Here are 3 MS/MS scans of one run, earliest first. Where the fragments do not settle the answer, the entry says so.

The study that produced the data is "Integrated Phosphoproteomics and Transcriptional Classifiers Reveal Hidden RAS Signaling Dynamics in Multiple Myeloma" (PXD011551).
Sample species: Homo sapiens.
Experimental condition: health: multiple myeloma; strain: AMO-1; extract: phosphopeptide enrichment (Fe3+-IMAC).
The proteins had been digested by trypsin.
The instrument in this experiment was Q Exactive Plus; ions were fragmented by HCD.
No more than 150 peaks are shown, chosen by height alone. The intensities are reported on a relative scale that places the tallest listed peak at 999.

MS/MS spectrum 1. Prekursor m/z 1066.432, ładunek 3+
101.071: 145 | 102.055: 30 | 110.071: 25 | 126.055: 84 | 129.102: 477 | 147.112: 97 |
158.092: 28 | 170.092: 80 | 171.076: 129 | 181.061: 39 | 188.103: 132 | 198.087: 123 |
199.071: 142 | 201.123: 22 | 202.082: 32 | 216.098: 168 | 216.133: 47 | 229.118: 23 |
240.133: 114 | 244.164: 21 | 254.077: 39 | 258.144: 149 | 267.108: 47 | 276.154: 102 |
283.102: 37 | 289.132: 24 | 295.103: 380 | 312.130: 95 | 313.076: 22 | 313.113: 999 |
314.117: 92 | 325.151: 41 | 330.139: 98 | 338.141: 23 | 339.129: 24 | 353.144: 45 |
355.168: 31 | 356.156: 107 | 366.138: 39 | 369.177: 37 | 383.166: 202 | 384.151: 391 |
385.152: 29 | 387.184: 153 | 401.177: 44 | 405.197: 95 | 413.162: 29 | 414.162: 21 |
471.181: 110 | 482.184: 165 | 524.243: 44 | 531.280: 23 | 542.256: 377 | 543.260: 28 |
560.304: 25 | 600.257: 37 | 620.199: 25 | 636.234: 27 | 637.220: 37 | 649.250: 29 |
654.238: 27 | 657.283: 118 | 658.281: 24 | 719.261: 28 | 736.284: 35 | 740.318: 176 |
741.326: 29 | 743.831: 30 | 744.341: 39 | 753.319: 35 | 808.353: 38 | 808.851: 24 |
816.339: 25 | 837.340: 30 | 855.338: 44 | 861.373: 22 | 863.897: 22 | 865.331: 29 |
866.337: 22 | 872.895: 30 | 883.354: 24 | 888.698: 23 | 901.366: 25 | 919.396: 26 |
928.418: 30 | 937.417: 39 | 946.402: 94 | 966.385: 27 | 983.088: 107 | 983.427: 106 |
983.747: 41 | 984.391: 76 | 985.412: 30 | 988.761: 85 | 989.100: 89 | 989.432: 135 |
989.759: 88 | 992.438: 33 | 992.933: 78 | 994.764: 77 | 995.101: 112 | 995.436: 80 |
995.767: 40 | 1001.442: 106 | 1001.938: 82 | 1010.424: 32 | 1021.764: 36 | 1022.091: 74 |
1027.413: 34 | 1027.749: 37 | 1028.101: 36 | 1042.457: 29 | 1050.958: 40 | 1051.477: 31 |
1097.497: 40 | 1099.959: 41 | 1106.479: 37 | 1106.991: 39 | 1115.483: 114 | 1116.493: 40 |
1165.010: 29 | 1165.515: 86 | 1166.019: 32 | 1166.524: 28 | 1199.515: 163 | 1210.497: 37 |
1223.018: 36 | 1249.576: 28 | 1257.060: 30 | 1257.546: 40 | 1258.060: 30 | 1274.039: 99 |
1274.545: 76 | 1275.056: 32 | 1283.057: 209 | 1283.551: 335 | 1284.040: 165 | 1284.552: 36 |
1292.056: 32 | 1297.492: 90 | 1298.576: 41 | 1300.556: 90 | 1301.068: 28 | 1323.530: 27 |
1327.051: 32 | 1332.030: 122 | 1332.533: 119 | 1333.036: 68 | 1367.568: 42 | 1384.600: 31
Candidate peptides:
1. QSNASS(+79.97)DVEVEEKETSVSKEDT(+79.97)DHEEK selected as M+1 [very likely]
2. QSNAS(+79.97)SDVEVEEKETSVSKEDT(+79.97)DHEEK selected as M+1 [long shot]
The site of the modification is ambiguous.
PTMs: phosphorylation on S6 and phosphorylation on T22
Calculated monoisotopic mass: 3195.2654 Da
Species: Homo sapiens
Stretches of unproven order: Q1-S2, S5-E9, V10-V17, S18-T22
Peaks accounted for under the best match:
101.071	a1+
102.055	imm(E)
110.071	imm(H)
129.102	y1-H2O+
147.112	y1+
188.103	a2+
198.087	b2-H2O+
199.071	b2-NH3+
201.123	int(VE-CO)
202.082	int(SN)
216.098	b2+
216.133	int(SK)
229.118	int(VE)
258.144	y2-H2O+
267.108	int(HE)
276.154	y2+
312.130	b3-H2O+
313.113	b3-NH3+
314.117	b3-NH3+ iso1
330.139	b3+
383.166	b4-H2O+
384.151	b4-NH3+
385.152	b4-NH3+ iso1
387.184	y3-H2O+
401.177	b4+
405.197	y3+
471.181	b5-NH3+
524.243	y4-H2O+
542.256	y4+
543.260	y4+ iso1
600.257	y10-H3PO4++
649.250	y10++
657.283	y5+
658.281	y5+ iso1
740.318	y6-H3PO4+
741.326	y6-H3PO4+ iso1
743.831	y13-H3PO4++
808.353	b15-H3PO4++
808.851	b15-H3PO4++ iso1
855.338	y7-H3PO4+
984.391	y8-H3PO4+
1001.442	y17-H3PO4++
1001.938	y17-H3PO4++ iso1
1099.959	y18++
1199.515	y10-H3PO4+
1297.492	y10+
1298.576	y11-H3PO4+

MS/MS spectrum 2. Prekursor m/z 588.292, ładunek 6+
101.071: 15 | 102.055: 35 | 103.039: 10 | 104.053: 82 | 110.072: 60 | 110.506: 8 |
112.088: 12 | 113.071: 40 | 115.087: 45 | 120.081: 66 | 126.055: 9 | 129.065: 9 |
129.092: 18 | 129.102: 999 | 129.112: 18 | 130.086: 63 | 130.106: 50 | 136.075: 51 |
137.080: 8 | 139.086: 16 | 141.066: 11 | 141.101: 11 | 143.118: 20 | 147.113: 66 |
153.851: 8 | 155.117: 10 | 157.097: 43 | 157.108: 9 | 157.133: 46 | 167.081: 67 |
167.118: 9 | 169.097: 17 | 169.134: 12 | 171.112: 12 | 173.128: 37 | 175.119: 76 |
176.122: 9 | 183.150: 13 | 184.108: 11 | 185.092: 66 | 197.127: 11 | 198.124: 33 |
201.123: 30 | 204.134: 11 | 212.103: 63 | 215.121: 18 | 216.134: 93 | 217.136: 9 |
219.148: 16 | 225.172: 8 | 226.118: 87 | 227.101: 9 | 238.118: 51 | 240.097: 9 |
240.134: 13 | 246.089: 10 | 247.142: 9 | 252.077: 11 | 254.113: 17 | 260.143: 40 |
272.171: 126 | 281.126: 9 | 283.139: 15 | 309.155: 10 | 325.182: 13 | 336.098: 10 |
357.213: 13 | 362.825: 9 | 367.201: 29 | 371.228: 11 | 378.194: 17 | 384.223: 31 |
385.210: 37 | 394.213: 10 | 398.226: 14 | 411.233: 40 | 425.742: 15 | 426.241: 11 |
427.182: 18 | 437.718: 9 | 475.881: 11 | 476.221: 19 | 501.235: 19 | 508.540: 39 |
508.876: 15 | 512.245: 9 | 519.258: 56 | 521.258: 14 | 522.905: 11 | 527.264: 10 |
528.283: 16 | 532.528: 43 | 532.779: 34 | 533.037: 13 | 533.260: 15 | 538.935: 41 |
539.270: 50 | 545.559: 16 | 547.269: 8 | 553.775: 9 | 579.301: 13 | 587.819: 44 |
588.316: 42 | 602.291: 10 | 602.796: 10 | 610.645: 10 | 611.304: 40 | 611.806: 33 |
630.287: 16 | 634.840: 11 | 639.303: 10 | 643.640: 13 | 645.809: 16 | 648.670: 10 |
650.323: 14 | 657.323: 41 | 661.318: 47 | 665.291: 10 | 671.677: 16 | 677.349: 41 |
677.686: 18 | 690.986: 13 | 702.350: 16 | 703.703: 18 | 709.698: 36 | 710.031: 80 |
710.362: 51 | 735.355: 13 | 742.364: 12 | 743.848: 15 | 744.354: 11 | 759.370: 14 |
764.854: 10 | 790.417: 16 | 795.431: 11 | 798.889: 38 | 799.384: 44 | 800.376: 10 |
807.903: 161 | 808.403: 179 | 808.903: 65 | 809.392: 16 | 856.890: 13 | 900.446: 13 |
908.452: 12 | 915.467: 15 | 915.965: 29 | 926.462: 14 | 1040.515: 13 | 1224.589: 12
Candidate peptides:
1. MKPQGKPSSLMNPSLSKPNIS(+79.97)PSHSRPPGGSDK selected as M+1 [likely]
Peaks accounted for:
101.071	imm(Q)
104.053	imm(M)
110.072	imm(H)
112.088	imm(R-NH3)
129.102	y1-H2O+
129.112	imm(R)
130.086	y1-NH3+
130.106	y1-H2O+ iso1
147.113	y1+
260.143	b2+
501.235	y14+++
519.258	y10++
553.775	y11-H2O++
602.291	y12-H2O++
602.796	y12-H2O++ iso1
611.304	y12++
611.806	y12++ iso1
639.303	y7-H2O+
645.809	y13-H3PO4++
650.323	b12++
657.323	y7+
702.350	y14-H3PO4++
742.364	b14++
759.370	y15-H3PO4++
790.417	b15-NH3++
807.903	y16-H3PO4++
808.403	y16-H3PO4++ iso1
808.903	y16-H3PO4++ iso2
856.890	y16++
900.446	y9+
915.467	y18-H3PO4++
915.965	y18-H3PO4++ iso1

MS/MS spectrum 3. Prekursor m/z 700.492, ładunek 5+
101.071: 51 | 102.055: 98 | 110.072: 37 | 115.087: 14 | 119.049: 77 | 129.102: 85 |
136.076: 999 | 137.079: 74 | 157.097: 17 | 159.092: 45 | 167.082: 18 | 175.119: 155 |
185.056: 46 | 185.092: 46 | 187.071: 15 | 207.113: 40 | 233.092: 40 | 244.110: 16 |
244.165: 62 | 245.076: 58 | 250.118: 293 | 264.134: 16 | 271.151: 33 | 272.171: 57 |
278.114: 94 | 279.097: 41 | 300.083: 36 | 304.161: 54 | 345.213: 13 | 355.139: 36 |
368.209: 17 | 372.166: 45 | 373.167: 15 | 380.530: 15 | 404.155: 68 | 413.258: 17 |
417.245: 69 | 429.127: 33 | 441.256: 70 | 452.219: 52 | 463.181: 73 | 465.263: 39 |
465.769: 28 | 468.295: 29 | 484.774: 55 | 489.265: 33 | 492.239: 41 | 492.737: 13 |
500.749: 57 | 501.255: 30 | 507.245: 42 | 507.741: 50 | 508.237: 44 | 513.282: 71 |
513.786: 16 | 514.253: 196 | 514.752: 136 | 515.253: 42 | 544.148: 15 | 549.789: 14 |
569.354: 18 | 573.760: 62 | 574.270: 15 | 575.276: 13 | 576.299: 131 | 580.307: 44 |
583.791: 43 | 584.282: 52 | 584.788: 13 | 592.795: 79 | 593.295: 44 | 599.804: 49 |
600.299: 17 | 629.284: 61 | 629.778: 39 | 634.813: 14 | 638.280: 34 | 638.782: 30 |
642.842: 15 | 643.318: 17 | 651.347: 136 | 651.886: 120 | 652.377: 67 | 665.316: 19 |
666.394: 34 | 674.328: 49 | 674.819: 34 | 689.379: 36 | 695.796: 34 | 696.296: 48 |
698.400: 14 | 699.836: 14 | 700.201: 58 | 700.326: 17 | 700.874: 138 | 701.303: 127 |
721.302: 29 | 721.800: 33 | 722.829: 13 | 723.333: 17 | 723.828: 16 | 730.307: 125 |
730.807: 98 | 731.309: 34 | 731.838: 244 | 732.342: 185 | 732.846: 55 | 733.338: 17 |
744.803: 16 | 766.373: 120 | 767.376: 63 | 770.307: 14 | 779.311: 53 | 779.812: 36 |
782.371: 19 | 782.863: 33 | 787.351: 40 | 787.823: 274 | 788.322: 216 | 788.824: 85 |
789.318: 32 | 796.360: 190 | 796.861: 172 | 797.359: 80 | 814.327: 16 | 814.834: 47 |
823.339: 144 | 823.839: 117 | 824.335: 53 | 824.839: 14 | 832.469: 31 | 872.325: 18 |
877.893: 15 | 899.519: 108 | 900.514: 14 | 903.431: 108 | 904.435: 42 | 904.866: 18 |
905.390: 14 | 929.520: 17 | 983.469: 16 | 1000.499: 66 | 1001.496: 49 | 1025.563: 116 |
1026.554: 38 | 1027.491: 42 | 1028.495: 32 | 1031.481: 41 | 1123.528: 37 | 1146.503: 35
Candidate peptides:
1. NRGLKEGMNPSYDEYADS(+79.97)DEDQHDAYLER selected as M+1 [near certain]
PTMs: phosphorylation on S18
Calculated monoisotopic mass: 3496.4151 Da
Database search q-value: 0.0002
Species: Homo sapiens
Stretches of unproven order: N1-R2, G3-L4, G7-N9, P10-S11, A16-S18
Peaks accounted for:
101.071	imm(Q)
102.055	imm(E)
110.072	imm(H)
136.076	imm(Y)
137.079	imm(Y) iso1
157.097	int(PS-CO)
167.082	int(PS-H2O)
175.119	y1+
185.092	int(PS)
187.071	int(EG)
245.076	int(DE)
271.151	b2+
279.097	int(YD)
304.161	y2+
413.258	a4+
417.245	y3+
441.256	b4+
452.219	y7++
463.181	int(PSYD)
492.239	b9-NH3++
492.737	b9-NH3++ iso1
500.749	b9++
501.255	b9++ iso1
507.245	y8-H2O++
507.741	y8-NH3++
508.237	y8-NH3++ iso1
569.354	b5+
573.760	y9++
580.307	y4+
583.791	b11-H2O++
584.282	b11-NH3++
584.788	b11-NH3++ iso1
592.795	b11++
593.295	b11++ iso1
629.284	y10-H2O++
638.280	y10++
638.782	y10++ iso1
651.347	y5+
665.316	b12-H2O++
674.328	b12++
695.796	y11++
696.296	y11++ iso1
698.400	b6+
722.829	b13-H2O++
723.333	b13-NH3++
730.307	y12-H3PO4++
730.807	y12-H3PO4++ iso1
731.309	y12-H3PO4++ iso2
731.838	b13++
732.342	b13++ iso1
732.846	b13++ iso2
766.373	y6+
767.376	y6+ iso1
787.351	b14-H2O++
787.823	y13-H3PO4++
788.322	y13-H3PO4++ iso1
788.824	y13-H3PO4++ iso2
796.360	b14++
796.861	b14++ iso1
797.359	b14++ iso2
823.339	y14-H3PO4++
823.839	y14-H3PO4++ iso1
824.335	y14-H3PO4++ iso2
824.839	y14-H3PO4++ iso3
872.325	y14++
877.893	b15++
903.431	y7+
904.435	y7+ iso1
904.866	y15-H3PO4++
983.469	b9-NH3+
1000.499	b9+
1001.496	b9+ iso1
1031.481	y8+